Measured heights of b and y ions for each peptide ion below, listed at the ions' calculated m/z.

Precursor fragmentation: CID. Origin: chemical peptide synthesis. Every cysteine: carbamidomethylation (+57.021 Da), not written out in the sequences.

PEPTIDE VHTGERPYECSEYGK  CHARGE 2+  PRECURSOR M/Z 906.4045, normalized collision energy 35
(1445.611,100) (b12), (833.352,82) (b14^2+), (1069.506,69) (b9), (804.841,65) (b13^2+), (788.341,62) (y13^2+), (856.870,58) (y14^2+), (1132.462,53) (y9), (367.198,48) (y3), (723.309,46) (b12^2+), (743.303,45) (y6),
(680.347,39) (b6), (1575.674,38) (y13), (1608.675,32) (b13), (1288.563,28) (y10), (940.464,21) (b8), (1474.627,21) (y12), (583.272,17) (y5), (872.345,17) (y7), (1229.537,14) (b10), (1417.605,13) (y11),
(1665.696,11) (b14), (338.182,9) (b3), (524.246,9) (b5), (658.788,8) (b11^2+), (709.306,8) (y11^2+), (737.817,8) (y12^2+), (1316.569,8) (b11), (496.240,7) (y4), (615.272,6) (b10^2+), (644.785,3) (y10^2+),
(1035.409,3) (y8), (777.400,2) (b7)

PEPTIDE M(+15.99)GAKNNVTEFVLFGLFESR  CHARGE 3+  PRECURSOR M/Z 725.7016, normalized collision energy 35
(708.367,100) (y6), (957.477,76) (b17^2+), (604.292,74) (b11^2+), (819.421,74) (b15^2+), (660.834,62) (b12^2+), (892.956,57) (b16^2+), (538.262,48) (y4), (762.879,45) (b14^2+), (855.436,43) (y7), (651.346,38) (y5),
(1000.993,36) (b18^2+), (672.353,26) (y11^2+), (832.398,24) (b8), (1014.531,21) (y18^2+), (734.369,19) (b13^2+), (950.502,17) (y16^2+), (968.520,17) (y8), (391.194,14) (y3), (554.758,14) (b10^2+), (632.282,14) (b6),
(886.454,12) (y15^2+), (1207.578,12) (b11), (481.224,10) (b9^2+), (607.832,10) (y10^2+), (262.151,7) (y2), (731.350,7) (b7), (772.411,7) (y13^2+), (961.441,7) (b9), (354.687,5) (y6^2+), (366.179,5) (b7^2+),
(416.703,5) (b8^2+), (428.222,5) (y7^2+), (484.764,5) (y8^2+), (518.239,5) (b5), (534.298,5) (y9^2+), (986.020,5) (y17^2+), (1067.588,5) (y9), (1108.509,5) (b10), (276.101,2) (b3), (316.645,2) (b6^2+),
(404.196,2) (b4), (829.433,2) (y14^2+)

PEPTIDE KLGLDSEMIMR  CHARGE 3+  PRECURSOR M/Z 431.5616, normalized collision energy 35
(419.243,100) (y3), (550.284,70) (y4), (372.200,60) (b7^2+), (275.646,50) (y4^2+), (306.159,50) (y2), (494.263,50) (b9^2+), (412.292,30) (b4), (743.393,30) (b7), (582.791,20) (y10^2+), (527.319,10) (b5),
(874.434,10) (b8)

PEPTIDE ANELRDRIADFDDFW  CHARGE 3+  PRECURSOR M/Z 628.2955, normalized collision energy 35
(839.895,100) (b14^2+), (766.360,4) (b13^2+), (205.097,3) (y1), (651.333,1) (b11^2+)

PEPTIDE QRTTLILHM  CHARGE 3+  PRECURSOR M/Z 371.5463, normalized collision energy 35
(513.285,100) (y4), (400.201,78) (y3), (257.146,63) (y4^2+), (287.117,59) (y2), (357.219,59) (b6^2+), (300.677,51) (b5^2+), (600.346,41) (b5), (487.262,29) (b4), (313.688,24) (y5^2+), (482.290,20) (b8^2+),
(244.135,10) (b4^2+), (626.369,10) (y5), (150.058,7) (y1), (285.167,7) (b2), (492.787,7) (y8^2+), (364.212,5) (y6^2+)

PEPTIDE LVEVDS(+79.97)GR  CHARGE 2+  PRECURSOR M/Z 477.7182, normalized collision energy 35
(742.277,100) (y6), (213.160,54) (b2), (613.234,35) (y5), (514.166,20) (y4), (342.202,18) (b3), (441.271,15) (b4), (399.139,10) (y3), (371.642,9) (y6^2+), (421.176,7) (y7^2+), (556.298,5) (b5),
(175.119,4) (y1), (232.140,3) (y2), (841.345,3) (y7), (257.586,1) (y4^2+), (723.296,1) (b6), (780.318,1) (b7)